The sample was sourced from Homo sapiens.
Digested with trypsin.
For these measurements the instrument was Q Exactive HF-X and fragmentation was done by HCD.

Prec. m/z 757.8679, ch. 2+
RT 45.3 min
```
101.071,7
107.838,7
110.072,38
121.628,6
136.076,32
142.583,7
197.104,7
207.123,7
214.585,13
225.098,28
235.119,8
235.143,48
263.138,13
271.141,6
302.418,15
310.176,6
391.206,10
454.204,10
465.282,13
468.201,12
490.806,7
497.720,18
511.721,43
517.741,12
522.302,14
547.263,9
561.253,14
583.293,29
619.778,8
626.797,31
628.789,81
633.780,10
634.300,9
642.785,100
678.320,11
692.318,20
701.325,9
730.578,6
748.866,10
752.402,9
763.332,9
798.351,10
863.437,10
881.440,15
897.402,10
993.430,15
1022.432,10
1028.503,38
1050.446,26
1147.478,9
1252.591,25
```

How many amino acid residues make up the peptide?
It has 13 residues.

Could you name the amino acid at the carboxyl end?
Residue: leucine or isoleucine (L/I).

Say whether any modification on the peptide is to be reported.
None to report.

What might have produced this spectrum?
YVSHFETEGPHVL (99%)

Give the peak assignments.
y4 465.282, y5 522.302, y8 881.440, y9 1028.503, y11 1252.591, y11^2 626.797, b2 263.138, b5 634.300, b6 763.332, b8 993.430, b9 1050.446, b11^2 642.785, b12^2 692.318, b11-H2O^2 633.780, a2 235.143, prec-H2O^2 748.866, int(SH-CO) 197.104, int(PH-CO) 207.123, int(SH) 225.098, int(PH) 235.119, int(GPHV) 391.206, imm H 110.072, imm Y 136.076